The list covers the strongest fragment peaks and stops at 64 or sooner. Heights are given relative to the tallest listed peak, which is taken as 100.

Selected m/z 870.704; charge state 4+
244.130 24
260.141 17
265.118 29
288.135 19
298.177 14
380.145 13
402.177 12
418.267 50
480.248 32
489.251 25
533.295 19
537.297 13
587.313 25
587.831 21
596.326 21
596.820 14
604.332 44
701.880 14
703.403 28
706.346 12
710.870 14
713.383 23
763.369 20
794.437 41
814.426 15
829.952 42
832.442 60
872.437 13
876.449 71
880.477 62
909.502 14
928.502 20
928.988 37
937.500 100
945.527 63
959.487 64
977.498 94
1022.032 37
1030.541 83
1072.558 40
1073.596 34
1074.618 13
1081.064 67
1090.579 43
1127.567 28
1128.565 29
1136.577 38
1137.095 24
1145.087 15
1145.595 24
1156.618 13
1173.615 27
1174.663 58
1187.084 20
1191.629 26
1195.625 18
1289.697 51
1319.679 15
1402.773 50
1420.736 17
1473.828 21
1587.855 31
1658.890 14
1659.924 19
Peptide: YTDKPTGLTLTQTWNTANALDTKIEVADSLAK (confidence 99%)
Modified residues: none
Monoisotopic mass: 3478.7831 Da
Bonds covered: 24 of 31
Source protein: Mitochondrial outer membrane protein porin (VDAC, A0A3G9D3C1)
Order not shown by the fragments: Y1-T2, K4-T6, T22-K23, S29-K32
Peak assignments:
244.130 24 DK internal
260.141 17 TW-CO internal
265.118 29 b2
288.135 19 TW internal
298.177 14 ?
380.145 13 b3
402.177 12 TWN internal
418.267 50 y4
480.248 32 b9-H2O^2
489.251 25 b9^2
533.295 19 y5
537.297 13 ?
587.313 25 y17^3
587.831 21 y11^2
596.326 21 b11^2
596.820 14 ?
604.332 44 y6
701.880 14 ?
703.403 28 y7
706.346 12 b6
710.870 14 b13^2
713.383 23 ?
763.369 20 b7
794.437 41 y15^2
814.426 15 y8-H2O
829.952 42 y16^2
832.442 60 y8
872.437 13 ?
876.449 71 b8
880.477 62 y17^2
909.502 14 ?
928.502 20 y9-NH3
928.988 37 y18-NH3^2
937.500 100 y18^2
945.527 63 y9
959.487 64 b26^3
977.498 94 b9
1022.032 37 y19-NH3^2
1030.541 83 y19^2
1072.558 40 y30^3
1073.596 34 ?
1074.618 13 ?
1081.064 67 y20^2
1090.579 43 b10
1127.567 28 ?
1128.565 29 ?
1136.577 38 y21-NH3^2
1137.095 24 ?
1145.087 15 y21^2
1145.595 24 y21^2+i
1156.618 13 ?
1173.615 27 b11-H2O
1174.663 58 y11
1187.084 20 y22-NH3^2
1191.629 26 b11
1195.625 18 y22^2
1289.697 51 y12
1319.679 15 b12
1402.773 50 y13
1420.736 17 b13
1473.828 21 y14
1587.855 31 y15
1658.890 14 y16
1659.924 19 ?

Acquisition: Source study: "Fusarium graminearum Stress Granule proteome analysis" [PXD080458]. The sample under study is from Fusarium graminearum. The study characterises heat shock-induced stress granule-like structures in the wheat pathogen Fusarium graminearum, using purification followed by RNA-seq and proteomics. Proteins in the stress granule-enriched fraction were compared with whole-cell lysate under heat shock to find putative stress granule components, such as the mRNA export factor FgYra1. Digest: trypsin. The mass spectrometer used for acquisition was Q Exactive.